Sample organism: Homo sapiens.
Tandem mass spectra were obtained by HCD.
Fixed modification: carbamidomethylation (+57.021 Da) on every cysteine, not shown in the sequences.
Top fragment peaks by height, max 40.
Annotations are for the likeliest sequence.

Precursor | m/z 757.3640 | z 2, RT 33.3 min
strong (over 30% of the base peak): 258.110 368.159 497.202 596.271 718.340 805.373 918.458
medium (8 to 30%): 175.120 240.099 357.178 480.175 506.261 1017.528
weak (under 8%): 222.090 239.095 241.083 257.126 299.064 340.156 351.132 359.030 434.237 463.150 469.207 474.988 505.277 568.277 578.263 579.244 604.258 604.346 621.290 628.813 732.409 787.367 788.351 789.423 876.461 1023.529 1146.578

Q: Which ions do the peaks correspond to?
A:
175.120,y1 +R
506.261,y4 +TTE
621.290,y5 +D
718.340,y6 +P
805.373,y7 +S
918.458,y8 +I
1017.528,y9 +V
1146.578,y10 +E
240.099,b2 +[Gln->pyro-Glu]-QQ
368.159,b3 +Q
497.202,b4 +E
596.271,b5 +V
604.258,y5-NH3
787.367,y7-H2O
788.351,y7-NH3
628.813,y11-H2O²⁺
222.090,b2-H2O
351.132,b3-NH3
480.175,b4-NH3
578.263,b5-H2O
579.244,b5-NH3
469.207,a4
568.277,a5
257.126,int(QQ)
258.110,int(QE)
357.178,int(QEV)

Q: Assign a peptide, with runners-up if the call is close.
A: [Gln->pyro-Glu]-QQQEVISPDTTER
Confidence: 99%

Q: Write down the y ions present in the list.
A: y1, y4, y5, y6, y7, y8, y9 and y10.